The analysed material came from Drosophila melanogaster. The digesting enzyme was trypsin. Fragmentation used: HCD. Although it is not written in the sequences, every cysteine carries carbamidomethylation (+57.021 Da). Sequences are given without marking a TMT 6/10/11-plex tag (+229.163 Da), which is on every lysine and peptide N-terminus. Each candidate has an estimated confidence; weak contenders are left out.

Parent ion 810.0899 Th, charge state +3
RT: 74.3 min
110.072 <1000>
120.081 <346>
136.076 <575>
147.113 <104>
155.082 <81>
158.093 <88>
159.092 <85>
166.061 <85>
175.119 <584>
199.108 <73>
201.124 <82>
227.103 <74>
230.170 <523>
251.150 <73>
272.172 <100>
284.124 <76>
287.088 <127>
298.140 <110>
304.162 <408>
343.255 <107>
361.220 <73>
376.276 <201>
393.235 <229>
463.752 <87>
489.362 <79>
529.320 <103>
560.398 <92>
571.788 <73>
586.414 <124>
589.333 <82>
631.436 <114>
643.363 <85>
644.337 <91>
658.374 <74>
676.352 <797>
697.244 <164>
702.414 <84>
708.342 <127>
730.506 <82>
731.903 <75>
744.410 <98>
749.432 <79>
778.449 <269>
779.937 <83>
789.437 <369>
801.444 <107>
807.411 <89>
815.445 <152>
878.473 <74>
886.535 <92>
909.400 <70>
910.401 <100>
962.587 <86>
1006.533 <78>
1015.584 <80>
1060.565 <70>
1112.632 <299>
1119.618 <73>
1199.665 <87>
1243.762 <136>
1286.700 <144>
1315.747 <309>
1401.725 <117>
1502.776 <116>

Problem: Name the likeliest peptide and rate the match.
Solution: YPADIHTDSSPEALIVESVR - 0.99

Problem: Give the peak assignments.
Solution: Imm-H = 110.07; Imm-Y = 136.08; y1-NH3 = 158.09; y1 = 175.12; internal PE-CO = 199.11; internal PE = 227.10; intact tag = 230.17; internal IH = 251.15; internal PAD = 284.12; internal PEA = 298.14; y3 = 361.22; b1 = 393.24; b6 2+ = 463.75; b8 2+ = 571.79; y5 = 589.33; b4 = 676.35; y6 = 702.41; b5 = 789.44; y8 = 886.54; y9 = 1015.58; y10 = 1112.63; y11 = 1199.67; y12 = 1286.70; y13 = 1401.73; y14 = 1502.78

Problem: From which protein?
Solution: GTPase Era, mitochondrial (Dmel\CG7488, Q9VG07), residues 266 to 285.

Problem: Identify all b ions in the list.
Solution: b1, b4, b5, b6 and b8.

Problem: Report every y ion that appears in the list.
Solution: y1, y3, y5, y6, y8, y9, y10, y11, y12, y13 and y14.